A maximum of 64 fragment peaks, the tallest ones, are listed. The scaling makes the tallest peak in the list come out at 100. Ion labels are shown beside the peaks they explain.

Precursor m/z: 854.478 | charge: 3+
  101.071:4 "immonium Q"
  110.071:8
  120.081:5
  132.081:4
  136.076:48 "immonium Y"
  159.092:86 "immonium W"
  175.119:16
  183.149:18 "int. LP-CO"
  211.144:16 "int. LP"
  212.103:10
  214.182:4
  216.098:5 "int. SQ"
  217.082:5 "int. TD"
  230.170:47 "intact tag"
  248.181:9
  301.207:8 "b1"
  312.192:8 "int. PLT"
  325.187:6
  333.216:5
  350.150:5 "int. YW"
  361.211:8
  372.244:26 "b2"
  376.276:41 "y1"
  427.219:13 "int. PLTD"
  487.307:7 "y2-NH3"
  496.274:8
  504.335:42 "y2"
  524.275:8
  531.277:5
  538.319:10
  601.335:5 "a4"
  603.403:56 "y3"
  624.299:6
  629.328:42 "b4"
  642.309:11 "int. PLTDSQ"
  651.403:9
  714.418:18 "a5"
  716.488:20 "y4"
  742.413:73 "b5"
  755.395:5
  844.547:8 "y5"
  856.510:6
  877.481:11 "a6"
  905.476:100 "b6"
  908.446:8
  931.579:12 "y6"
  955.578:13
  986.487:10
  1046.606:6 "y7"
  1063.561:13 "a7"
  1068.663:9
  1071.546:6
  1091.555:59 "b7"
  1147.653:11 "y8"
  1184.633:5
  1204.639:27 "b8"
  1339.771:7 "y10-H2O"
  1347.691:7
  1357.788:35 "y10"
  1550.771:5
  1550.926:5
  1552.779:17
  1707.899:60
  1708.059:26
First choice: (tmt)-AAPC(cam)IYWLPLTDSQIVQK(tmt) [very high, 99%]
Formula: C113[13C]8H191N25[15N]2O31S
Monoisotopic mass: 2560.4129 Da
Bond coverage: 15 of 17
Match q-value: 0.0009
Species: Homo sapiens
Measured neutral mass: 2560.412 Da

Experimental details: Taxon: Homo sapiens. Sample details: material: esophageal biopsy; multiplexed: Barrett's esophagus, paired adjacent normal and non-Barrett's control biopsies. Digested with trypsin. What were the spectra measured on? Q Exactive HF-X. These are deconvoluted peaks, so an ion of higher charge, the precursor included, can appear at its 1+ m/z.